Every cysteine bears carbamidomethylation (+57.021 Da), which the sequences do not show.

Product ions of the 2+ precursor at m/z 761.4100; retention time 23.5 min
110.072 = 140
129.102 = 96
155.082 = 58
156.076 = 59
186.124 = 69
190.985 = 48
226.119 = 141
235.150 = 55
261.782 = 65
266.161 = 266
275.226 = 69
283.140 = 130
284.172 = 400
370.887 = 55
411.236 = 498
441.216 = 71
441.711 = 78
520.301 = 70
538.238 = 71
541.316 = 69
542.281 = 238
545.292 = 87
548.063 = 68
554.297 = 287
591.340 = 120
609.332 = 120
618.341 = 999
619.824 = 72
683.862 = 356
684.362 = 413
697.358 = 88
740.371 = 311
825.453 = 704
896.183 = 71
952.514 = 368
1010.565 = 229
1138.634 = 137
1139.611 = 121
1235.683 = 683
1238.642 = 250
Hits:
1) (ac)-IMPGAGKPHAHVHK 0.99
Modifications: acetylation on the N-terminus
Theoretical neutral mass: 1520.8034 Da
Matched intensity: 76%
Backbone bonds with an ion: 9 of 13
Source protein: Inositol polyphosphate-5-phosphatase A (INPP5A, Q14642)
Location: 394-407
Precursor neutral mass: 1520.805 Da
Fragment matches: 618.341 = y(12)^2+; 825.453 = y(7); 1235.683 = y(12); 411.236 = internal PGAGK; 684.362 = y(13)^2+ 13C; 284.172 = y(2); 683.862 = y(13)^2+; 266.161 = y(2)-18; 1238.642 = b(12); 542.281 = internal PHAHV; 1010.565 = y(9); 226.119 = internal PGA; 110.072 = immonium H; 1138.634 = y(11); 283.140 = internal PGAG; 591.340 = y(5); 129.102 = y(1)-18; 697.358 = b(7); 619.824 = b(12)^2+; 441.216 = b(4); 520.301 = y(4); 186.124 = internal GK; 155.082 = internal PG

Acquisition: Species: Homo sapiens. The digest was prepared with trypsin. Frag. method: HCD.